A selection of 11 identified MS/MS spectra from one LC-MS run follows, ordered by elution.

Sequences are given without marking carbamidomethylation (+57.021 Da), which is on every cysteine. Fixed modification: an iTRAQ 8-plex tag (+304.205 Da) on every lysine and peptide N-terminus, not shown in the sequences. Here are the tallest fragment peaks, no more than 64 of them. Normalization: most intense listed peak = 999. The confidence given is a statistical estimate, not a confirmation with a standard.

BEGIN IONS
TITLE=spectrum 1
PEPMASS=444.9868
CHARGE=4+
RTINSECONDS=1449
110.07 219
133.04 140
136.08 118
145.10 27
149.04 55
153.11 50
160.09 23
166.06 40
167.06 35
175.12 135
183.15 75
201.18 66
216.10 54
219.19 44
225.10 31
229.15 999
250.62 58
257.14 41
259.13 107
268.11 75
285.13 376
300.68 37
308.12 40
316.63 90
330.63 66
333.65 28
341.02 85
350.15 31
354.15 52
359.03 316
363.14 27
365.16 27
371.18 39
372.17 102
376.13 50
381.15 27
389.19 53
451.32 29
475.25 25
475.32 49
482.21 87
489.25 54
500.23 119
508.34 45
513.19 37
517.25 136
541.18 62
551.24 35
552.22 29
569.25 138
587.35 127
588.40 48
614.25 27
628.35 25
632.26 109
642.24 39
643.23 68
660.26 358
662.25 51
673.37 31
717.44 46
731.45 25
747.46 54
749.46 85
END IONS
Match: WHPDHYEGK
Probability: 90%
Fragment matches: 451.32 = y1, 508.34 = y2, 628.35 = b2, 489.25 = b5++, 110.07 = immonium H, 136.08 = immonium Y

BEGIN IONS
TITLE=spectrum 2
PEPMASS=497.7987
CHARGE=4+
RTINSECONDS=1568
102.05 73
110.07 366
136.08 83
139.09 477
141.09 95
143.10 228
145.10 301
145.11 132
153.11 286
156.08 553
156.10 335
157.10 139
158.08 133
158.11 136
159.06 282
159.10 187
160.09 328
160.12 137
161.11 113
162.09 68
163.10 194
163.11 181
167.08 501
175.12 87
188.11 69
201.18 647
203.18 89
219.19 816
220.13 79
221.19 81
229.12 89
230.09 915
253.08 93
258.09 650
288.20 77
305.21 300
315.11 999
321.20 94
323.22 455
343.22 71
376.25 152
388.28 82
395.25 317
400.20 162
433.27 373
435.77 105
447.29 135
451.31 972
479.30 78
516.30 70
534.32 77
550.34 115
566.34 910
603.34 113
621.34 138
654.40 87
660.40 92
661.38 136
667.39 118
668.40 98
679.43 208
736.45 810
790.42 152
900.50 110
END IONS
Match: QIDEVKTDK
Probability: 99%
Fragment matches: 451.31 = y1, 566.34 = y2, 667.39 = y3, 550.34 = y4++, 433.27 = b1, 661.38 = b3, 790.42 = b4, 102.05 = immonium E, 305.21 = tag ion

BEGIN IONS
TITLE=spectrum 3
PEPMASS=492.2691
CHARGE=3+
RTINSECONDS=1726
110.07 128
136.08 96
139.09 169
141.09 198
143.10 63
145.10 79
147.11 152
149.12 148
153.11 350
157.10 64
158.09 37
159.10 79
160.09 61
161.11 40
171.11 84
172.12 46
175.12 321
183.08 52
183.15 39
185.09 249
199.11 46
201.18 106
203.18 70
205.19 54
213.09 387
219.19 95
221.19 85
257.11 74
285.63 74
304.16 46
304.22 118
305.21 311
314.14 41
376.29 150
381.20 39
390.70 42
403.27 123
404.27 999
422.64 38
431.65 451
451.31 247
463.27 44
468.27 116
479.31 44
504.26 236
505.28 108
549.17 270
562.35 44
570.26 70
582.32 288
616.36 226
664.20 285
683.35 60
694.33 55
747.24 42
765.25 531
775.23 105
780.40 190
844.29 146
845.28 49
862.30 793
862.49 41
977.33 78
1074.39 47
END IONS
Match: YNIPLHEER
Probability: 90%
Fragment matches: 175.12 = y1, 304.16 = y2, 570.26 = y4, 285.63 = y4++, 683.35 = y5, 780.40 = y6, 390.70 = y6++, 468.27 = b1, 582.32 = b2, 158.09 = y1-NH3, 110.07 = immonium H, 136.08 = immonium Y

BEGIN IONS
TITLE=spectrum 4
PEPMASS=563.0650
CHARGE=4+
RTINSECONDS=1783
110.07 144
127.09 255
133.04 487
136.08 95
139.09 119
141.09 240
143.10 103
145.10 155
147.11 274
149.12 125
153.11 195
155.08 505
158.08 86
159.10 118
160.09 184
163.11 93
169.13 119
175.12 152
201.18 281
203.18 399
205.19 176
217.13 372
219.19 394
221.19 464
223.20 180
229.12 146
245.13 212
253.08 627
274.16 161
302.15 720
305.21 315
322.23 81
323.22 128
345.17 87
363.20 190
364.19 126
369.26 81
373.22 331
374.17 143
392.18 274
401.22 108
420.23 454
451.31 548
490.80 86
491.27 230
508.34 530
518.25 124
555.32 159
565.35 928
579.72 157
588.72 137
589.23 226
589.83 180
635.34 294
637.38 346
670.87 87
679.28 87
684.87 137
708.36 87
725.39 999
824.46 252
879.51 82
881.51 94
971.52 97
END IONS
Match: KNEECVPFGEK
Probability: 90%
Fragment matches: 451.31 = y1, 637.38 = y3, 881.51 = y5, 369.26 = b1++, 490.80 = b3++, 555.32 = b4++, 635.34 = b5++, 684.87 = b6++, 133.04 = immonium C(cam)

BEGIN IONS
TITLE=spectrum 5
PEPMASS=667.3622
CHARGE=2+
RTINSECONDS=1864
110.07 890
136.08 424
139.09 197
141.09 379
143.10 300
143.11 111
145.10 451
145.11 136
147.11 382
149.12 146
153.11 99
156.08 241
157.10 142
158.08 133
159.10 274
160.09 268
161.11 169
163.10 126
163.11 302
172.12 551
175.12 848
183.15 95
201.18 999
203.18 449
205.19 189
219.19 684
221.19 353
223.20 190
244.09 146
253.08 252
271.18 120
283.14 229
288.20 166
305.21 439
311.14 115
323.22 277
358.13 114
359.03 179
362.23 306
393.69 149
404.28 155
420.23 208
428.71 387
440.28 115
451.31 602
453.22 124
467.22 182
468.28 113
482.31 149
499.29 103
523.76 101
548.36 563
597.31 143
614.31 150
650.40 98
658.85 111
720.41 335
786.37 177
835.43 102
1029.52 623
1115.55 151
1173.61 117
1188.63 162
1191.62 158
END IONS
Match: GHDGDFLIR
Probability: 99%
Fragment matches: 175.12 = y1, 288.20 = y2, 548.36 = y4, 720.41 = y6, 835.43 = y7, 362.23 = b1, 499.29 = b2, 786.37 = b5, 393.69 = b5++, 467.22 = b6++, 523.76 = b7++, 271.18 = y2-NH3, 658.85 = p-NH3++, 110.07 = immonium H

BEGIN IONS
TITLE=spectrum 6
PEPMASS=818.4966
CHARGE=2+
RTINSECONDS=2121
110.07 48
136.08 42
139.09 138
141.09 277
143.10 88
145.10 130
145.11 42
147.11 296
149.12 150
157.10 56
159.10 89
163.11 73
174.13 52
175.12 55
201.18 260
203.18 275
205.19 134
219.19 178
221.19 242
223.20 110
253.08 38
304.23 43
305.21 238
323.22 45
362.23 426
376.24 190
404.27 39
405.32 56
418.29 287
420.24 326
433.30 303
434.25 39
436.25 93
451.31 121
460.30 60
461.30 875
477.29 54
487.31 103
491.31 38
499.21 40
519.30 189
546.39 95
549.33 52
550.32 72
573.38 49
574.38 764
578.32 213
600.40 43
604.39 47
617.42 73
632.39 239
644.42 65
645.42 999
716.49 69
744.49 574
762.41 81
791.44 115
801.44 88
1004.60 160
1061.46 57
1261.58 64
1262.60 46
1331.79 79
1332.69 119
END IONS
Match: DVLPSIQQK
Probability: 90%
Fragment matches: 451.31 = y1, 1004.60 = y6, 420.24 = b1, 519.30 = b2, 632.39 = b3, 433.30 = y1-H2O, 491.31 = a2, 604.39 = a3

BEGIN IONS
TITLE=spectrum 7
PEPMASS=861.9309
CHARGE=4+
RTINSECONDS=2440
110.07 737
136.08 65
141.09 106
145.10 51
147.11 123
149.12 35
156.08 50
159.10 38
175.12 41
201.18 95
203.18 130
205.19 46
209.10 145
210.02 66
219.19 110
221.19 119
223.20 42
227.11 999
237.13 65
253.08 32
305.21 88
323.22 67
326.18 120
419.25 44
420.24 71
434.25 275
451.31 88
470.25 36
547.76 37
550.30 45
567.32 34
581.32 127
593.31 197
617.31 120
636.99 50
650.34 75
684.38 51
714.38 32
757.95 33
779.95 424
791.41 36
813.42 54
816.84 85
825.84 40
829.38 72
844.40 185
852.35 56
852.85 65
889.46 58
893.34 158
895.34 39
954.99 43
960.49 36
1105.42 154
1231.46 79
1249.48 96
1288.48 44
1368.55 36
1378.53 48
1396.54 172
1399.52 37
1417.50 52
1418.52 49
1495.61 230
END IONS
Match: KSTDDHLENEMIFDSNFETLSHAR
Probability: 90%
Fragment matches: 175.12 = y1, 470.25 = y4, 684.38 = y6, 813.42 = y7, 960.49 = y8, 550.30 = b9+++, 889.46 = b10++, 593.31 = b10+++, 954.99 = b11++, 636.99 = b11+++, 227.11 = y4-NH3++, 110.07 = immonium H

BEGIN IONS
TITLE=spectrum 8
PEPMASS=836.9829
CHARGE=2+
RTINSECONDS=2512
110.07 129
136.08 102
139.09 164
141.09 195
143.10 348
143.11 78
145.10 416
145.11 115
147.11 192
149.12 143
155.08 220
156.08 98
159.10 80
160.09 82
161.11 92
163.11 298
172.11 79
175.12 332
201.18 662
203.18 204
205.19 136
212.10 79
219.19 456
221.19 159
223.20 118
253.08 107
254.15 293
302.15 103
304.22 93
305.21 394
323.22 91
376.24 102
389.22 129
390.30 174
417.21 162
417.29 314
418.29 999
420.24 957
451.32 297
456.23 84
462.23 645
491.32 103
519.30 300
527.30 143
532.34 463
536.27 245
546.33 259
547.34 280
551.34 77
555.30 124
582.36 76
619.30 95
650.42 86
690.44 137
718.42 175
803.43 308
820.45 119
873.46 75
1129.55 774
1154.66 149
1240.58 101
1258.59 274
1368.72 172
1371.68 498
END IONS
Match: DVPAGSFLMK
Probability: 90%
Fragment matches: 451.32 = y1, 582.36 = y2, 1154.66 = y8, 420.24 = b1, 519.30 = b2, 305.21 = tag ion

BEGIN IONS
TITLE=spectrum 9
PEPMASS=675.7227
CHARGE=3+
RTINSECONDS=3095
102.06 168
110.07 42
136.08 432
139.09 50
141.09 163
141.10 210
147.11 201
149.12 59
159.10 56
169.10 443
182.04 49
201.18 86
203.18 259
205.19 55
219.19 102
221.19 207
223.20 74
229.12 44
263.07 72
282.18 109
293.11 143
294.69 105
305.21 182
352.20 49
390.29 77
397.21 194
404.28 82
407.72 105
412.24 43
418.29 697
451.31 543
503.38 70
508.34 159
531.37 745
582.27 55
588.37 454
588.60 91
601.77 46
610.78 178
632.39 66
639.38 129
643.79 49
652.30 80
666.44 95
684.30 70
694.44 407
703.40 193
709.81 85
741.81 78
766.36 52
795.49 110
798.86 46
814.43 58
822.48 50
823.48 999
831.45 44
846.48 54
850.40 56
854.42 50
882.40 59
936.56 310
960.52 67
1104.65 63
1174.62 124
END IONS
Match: VLDVDNVDLVMGK
Probability: 90%
Fragment matches: 451.31 = y1, 508.34 = y2, 639.38 = y3, 404.28 = b1, 632.39 = b3, 846.48 = b5, 960.52 = b6, 1174.62 = b8

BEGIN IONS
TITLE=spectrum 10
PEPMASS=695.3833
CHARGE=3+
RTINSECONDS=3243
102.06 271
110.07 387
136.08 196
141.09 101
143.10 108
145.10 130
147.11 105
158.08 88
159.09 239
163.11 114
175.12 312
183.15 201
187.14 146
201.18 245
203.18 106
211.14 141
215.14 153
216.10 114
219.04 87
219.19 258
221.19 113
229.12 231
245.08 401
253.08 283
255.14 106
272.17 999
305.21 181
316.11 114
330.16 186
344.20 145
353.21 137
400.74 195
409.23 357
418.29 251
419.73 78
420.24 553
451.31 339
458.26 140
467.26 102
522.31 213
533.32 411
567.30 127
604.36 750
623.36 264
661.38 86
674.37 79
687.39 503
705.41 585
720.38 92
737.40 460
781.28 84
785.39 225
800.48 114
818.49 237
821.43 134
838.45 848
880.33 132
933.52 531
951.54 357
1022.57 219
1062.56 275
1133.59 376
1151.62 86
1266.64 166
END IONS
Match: DLATIDEALTNTLHPR
Probability: 99%
Fragment matches: 175.12 = y1, 272.17 = y2, 409.23 = y3, 522.31 = y4, 623.36 = y5, 737.40 = y6, 838.45 = y7, 419.73 = y7++, 951.54 = y8, 1022.57 = y9, 1151.62 = y10, 1266.64 = y11, 420.24 = b1, 533.32 = b2, 604.36 = b3, 705.41 = b4, 818.49 = b5, 933.52 = b6, 1062.56 = b7, 1133.59 = b8, 255.14 = y2-NH3, 720.38 = y6-NH3, 821.43 = y7-NH3, 467.26 = y8-H2O++, 687.39 = b4-H2O, 800.48 = b5-H2O, 187.14 = internal-TI-CO, 215.14 = internal-TI, 216.10 = internal-TN, 229.12 = internal-ID, 245.08 = internal-DE, 316.11 = internal-DEA, 330.16 = internal-TID, 102.06 = immonium E, 110.07 = immonium H

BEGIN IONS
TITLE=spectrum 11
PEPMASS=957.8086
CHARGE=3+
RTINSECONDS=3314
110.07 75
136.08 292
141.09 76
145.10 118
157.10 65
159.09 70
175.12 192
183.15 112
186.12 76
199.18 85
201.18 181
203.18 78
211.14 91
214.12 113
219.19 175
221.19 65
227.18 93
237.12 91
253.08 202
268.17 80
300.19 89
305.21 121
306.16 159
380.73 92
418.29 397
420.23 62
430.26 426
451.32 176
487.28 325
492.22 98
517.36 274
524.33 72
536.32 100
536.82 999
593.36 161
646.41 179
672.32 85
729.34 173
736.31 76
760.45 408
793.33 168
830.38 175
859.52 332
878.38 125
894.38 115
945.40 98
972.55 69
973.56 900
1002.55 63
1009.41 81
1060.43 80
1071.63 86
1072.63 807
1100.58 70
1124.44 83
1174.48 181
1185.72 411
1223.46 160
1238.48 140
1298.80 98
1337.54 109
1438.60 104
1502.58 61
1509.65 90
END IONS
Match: IVENVNVIIATYNDDTGPM(ox)GEMR
Probability: 99%
Fragment matches: 175.12 = y1, 306.16 = y2, 492.22 = y4, 736.31 = y6, 793.33 = y7, 894.38 = y8, 1009.41 = y9, 1124.44 = y10, 1238.48 = y11, 1502.58 = y13, 418.29 = b1, 517.36 = b2, 646.41 = b3, 760.45 = b4, 859.52 = b5, 973.56 = b6, 1072.63 = b7, 1185.72 = b8, 1298.80 = b9, 672.32 = y6-CH4SO, 729.34 = y7-CH4SO, 830.38 = y8-CH4SO, 1060.43 = y10-CH4SO, 1174.48 = y11-CH4SO, 1337.54 = y12-CH4SO, 186.12 = internal-NV-CO, 199.18 = internal-II-CO, 214.12 = internal-NV, 227.18 = internal-II, 136.08 = immonium Y

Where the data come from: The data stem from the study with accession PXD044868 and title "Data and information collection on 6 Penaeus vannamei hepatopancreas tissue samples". The origin of the sample is Penaeus vannamei. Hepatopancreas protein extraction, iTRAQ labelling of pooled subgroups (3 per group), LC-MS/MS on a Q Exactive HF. Conditions of this sample: material: hepatopancreas; treatment: white spot syndrome virus infection; time: 12 h post infection. Proteins were subjected to digestion with trypsin. MS instrument: Q Exactive HF.